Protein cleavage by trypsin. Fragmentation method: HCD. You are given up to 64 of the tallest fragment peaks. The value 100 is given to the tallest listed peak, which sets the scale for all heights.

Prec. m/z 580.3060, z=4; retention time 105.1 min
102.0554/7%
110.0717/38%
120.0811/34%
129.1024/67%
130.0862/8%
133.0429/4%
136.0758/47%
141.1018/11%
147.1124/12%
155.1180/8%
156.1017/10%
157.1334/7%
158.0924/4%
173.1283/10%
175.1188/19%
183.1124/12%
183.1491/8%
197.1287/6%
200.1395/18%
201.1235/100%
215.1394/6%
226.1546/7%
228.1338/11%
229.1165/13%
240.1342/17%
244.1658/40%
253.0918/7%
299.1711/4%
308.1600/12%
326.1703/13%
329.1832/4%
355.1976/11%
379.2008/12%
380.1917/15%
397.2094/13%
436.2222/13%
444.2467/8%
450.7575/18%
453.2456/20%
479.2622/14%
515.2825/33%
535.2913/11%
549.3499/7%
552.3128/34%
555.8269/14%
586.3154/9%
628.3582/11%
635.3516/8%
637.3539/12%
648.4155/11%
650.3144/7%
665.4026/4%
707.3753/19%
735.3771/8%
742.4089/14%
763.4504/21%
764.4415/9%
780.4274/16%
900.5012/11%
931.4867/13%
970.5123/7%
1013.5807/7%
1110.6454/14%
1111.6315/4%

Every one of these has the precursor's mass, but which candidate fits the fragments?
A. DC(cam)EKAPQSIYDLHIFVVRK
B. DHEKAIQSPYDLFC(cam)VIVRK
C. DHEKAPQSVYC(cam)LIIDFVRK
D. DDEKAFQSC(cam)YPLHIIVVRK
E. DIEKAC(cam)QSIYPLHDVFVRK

DIEKAC(cam)QSIYPLHDVFVRK, listed as E. b and y ion matches: 2 for A, 2 for B, 3 for C, 1 for D and 11 for E.

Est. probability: 99%
Annotated peaks: imm(E) = 102.0554, imm(H) = 110.0717, imm(F) = 120.0811, y(1)-H2O = 129.1024, y(1)-NH3 = 130.0862, imm(C(cam)) = 133.0429, imm(Y) = 136.0758, y(1) = 147.1124, a(2) = 201.1235, b(2) = 229.1165, int. EKA = 329.1832, y(7)++ = 450.7575, y(4) = 549.3499, y(9)++ = 555.8269, y(10)-H2O++ = 628.3582, y(10)++ = 637.3539, y(5) = 648.4155, y(6) = 763.4504, y(7) = 900.5012, y(8) = 1013.5807, y(9) = 1110.6454